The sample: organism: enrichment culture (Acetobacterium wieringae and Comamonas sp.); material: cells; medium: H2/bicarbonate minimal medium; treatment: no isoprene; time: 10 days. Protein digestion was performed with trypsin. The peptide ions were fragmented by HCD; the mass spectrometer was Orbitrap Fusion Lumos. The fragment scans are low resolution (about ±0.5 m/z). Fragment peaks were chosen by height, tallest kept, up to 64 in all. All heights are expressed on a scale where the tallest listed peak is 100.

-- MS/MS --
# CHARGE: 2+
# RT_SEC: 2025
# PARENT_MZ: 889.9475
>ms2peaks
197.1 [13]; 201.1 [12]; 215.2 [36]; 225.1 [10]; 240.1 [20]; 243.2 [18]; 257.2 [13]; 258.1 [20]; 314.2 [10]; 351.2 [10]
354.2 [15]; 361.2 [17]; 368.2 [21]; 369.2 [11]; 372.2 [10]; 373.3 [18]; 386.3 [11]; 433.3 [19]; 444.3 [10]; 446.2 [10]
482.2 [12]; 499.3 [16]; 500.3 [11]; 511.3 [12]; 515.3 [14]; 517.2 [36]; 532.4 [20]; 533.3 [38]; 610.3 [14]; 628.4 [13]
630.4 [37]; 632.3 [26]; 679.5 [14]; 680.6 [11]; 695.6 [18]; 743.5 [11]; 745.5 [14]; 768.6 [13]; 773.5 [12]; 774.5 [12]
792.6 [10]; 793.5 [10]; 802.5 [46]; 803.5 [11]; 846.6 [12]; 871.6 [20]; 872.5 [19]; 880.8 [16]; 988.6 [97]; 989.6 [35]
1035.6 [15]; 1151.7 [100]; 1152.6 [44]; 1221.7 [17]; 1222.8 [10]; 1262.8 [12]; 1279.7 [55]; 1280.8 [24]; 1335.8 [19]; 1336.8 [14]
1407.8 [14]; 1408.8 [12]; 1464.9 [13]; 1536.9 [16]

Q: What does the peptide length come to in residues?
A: Number of residues: 16.

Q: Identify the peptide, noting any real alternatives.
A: EIEQQYVSGLVTAGER
ID confidence: very strong

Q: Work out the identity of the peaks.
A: {"1151.7": "y11", "988.6": "y10", "1279.7": "y12", "802.5": "y8", "1152.6": "y11 isotope", "533.3": "y5", "215.2": "a2", "989.6": "y10 isotope", "632.3": "y6", "1280.8": "y12 isotope", "243.2": "b2", "361.2": "y3", "1536.9": "y14", "354.2": "b3-H2O", "745.5": "y7", "1407.8": "y13", "515.3": "y5-H2O", "610.3": "b5-H2O", "628.4": "b5", "774.5": "b6-NH3", "1408.8": "y13 isotope", "773.5": "b6-H2O", "482.2": "b4-H2O", "803.5": "y8 isotope", "500.3": "b4", "372.2": "b3", "225.1": "b2-H2O"}

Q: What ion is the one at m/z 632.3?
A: The ion y6 accounts for m/z 632.3: the last 6 residues (VTAGER), charge 1+.